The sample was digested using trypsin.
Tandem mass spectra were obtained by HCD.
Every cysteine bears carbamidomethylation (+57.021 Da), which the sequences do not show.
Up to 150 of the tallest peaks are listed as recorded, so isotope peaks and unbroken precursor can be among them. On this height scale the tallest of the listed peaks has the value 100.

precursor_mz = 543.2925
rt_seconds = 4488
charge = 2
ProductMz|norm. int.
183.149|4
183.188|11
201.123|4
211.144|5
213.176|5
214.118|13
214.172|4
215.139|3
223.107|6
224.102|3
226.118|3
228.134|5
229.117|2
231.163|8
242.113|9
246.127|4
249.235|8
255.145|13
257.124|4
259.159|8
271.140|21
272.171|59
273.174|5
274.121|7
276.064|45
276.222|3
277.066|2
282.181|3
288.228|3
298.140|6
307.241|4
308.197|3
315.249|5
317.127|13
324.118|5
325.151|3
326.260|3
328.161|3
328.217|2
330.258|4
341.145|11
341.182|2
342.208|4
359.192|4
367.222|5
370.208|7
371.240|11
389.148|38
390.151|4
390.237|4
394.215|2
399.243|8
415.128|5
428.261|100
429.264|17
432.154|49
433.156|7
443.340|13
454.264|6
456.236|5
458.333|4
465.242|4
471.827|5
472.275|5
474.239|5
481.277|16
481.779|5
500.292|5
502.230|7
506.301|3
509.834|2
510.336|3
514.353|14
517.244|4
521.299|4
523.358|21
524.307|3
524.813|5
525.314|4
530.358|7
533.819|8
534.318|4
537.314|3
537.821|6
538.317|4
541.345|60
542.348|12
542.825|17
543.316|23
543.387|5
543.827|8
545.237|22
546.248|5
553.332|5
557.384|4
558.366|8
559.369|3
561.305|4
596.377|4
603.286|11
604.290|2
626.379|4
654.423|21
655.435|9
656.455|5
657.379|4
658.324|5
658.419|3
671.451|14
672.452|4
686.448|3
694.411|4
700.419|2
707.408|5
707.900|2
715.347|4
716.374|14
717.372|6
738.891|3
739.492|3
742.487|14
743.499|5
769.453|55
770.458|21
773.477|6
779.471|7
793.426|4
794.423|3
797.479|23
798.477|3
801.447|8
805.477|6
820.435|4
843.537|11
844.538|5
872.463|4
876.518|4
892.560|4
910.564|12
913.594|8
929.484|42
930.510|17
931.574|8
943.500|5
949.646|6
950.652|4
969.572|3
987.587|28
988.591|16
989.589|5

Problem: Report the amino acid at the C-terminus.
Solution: R, that is, arginine.

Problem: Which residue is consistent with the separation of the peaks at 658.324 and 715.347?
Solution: The gap comes to 57.023. The residue that fits is glycine (G), residue mass 57.021.

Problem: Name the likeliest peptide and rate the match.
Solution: (+43.01)-LCDLLGVPR 99%

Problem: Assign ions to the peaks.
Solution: 428.261 y4; 541.345 y5; 272.171 y2; 769.453 y7; 432.154 b3; 929.484 y8; 389.148 int. CDL; 545.237 b4; 654.423 y6; 770.458 y7 13C; 429.264 y4 13C; 255.145 y2-NH3; 317.127 b2; 542.348 y5 13C; 371.240 y3; 433.156 b3 13C; 502.230 int. CDLL; 273.174 y2 13C; 456.236 y8-H2O++; 658.324 b5; 390.151 int. CDL 13C; 517.244 a4; 465.242 y8++; 715.347 b6

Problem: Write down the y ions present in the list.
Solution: y2, y3, y4, y5, y6, y7 and y8.

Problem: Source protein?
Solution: Tubulin-specific chaperone D (TBCD, Q9BTW9), residues 1174 to 1182.

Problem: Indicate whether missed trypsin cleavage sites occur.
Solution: None were missed.